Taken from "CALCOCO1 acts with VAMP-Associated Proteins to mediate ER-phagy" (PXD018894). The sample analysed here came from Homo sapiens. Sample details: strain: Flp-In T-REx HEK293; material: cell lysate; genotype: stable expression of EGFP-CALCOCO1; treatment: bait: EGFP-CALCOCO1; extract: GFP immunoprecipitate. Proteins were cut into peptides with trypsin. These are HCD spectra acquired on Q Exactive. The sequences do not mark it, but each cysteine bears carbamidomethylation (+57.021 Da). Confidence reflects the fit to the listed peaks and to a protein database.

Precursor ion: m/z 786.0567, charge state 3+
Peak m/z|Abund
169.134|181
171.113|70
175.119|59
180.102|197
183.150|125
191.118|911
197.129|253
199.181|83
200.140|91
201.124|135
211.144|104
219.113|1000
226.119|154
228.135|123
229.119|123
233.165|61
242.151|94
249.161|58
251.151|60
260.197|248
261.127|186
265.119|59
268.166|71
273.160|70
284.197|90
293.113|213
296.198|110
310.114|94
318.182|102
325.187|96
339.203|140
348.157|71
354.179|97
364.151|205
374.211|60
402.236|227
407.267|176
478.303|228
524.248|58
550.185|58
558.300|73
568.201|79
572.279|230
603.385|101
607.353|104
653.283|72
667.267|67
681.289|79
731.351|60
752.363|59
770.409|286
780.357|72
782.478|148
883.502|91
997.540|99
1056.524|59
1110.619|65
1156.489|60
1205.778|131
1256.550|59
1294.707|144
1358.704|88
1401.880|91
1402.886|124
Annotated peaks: a2 = 191.118, b2 = 219.113, y2 = 260.197, internal GDH = 310.114, b3 = 318.182, internal EAF = 348.157, internal YEA = 364.151, y3 = 407.267, y4 = 478.303, y6 = 770.409, y7 = 883.502, y8 = 997.540, y9 = 1110.619, y11-CH4SO = 1294.707, y11 = 1358.704
Rank 1: FAVEEGDHLTM(ox)LNIYEAFIK
Conf.: very strong
Mods: oxidation on M11; Chemical formula: C108H162N24O33S; Monoisotopic mass: 2355.1457 Da; Intensity explained: 42%; Backbone bonds with an ion: 10 of 19; Taxon: Homo sapiens; Neutral mass: 2355.148 Da; Order not shown by the fragments: F1-A2, E4-L9, T10-M11, Y15-E16, I19-K20